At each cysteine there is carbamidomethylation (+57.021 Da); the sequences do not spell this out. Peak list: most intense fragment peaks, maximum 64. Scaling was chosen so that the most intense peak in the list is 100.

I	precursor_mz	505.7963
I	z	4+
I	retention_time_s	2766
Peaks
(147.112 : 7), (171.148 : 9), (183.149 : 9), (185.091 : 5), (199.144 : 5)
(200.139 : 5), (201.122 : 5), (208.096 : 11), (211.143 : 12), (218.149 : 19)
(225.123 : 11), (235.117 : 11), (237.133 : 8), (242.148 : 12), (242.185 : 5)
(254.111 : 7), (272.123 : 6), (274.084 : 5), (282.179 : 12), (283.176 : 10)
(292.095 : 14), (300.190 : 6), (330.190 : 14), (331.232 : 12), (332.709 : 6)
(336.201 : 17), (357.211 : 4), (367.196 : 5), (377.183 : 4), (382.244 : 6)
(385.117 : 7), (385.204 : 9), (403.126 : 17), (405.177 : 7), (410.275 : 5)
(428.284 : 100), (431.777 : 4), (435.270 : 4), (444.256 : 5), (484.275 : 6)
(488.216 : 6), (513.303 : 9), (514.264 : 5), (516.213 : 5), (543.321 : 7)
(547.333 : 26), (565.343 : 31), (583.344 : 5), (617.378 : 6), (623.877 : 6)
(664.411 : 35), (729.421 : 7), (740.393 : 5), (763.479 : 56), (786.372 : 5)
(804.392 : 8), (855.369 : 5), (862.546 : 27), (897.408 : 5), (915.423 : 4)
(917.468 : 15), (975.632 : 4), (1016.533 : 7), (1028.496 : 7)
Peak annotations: y1 = 147.11, int(VV-CO) = 171.15, int(PL-CO) = 183.15, int(PS) = 185.09, int(VV) = 199.14, y2-H2O = 200.14, y2-NH3 = 201.12, int(PL) = 211.14, y2 = 218.15, b2-NH3 = 225.12, int(HP) = 235.12, int(VH) = 237.13, b2 = 242.15, int(LK) = 242.19, int(PSS-H2O) = 254.11, int(PSS) = 272.12, int(GSM[Oxidation]-H2O) = 274.08, int(PLA) = 282.18, y5++ = 283.18, int(GSM[Oxidation]) = 292.10, int(SLV) = 300.19, y3 = 331.23, y6++ = 332.71, int(VVH) = 336.20, y7++ = 382.24, int(PSSL) = 385.20, int(GSM[Oxidation]L) = 405.18, y4-H2O = 410.28, y4 = 428.28, y8++ = 431.78, int(VVVH) = 435.27, int(PSSLV) = 484.28, b10-H2O++ = 514.26, b5-NH3 = 516.21, y5 = 565.34, int(PSSLVV) = 583.34, y12++ = 623.88, y6 = 664.41, y7 = 763.48, y8 = 862.55, y9 = 975.63, b10-NH3 = 1028.50
Possible identities:
1. LQGSM[Oxidation]LKPSSLVVVHPLAK (prob. 0.99)
Mods: oxidation on M5
Elemental formula: C91H158N24O25S
Monoisotopic mass: 2019.1551 Da
Precursor error: +0.5 ppm
Bonds covered: 11 of 18
Source protein: Pro-epidermal growth factor (EGF, P01133)
Measured neutral mass: 2019.156 Da
Residues the ladder does not order: L1-Q2, G3-K7, P8-S10

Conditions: The origin of the sample is Homo sapiens. Recorded for this sample: material: urine; method: MStern blot, Q Exactive, 75 min gradient, DDA. Cleaved with trypsin. Fragmentation technique: HCD.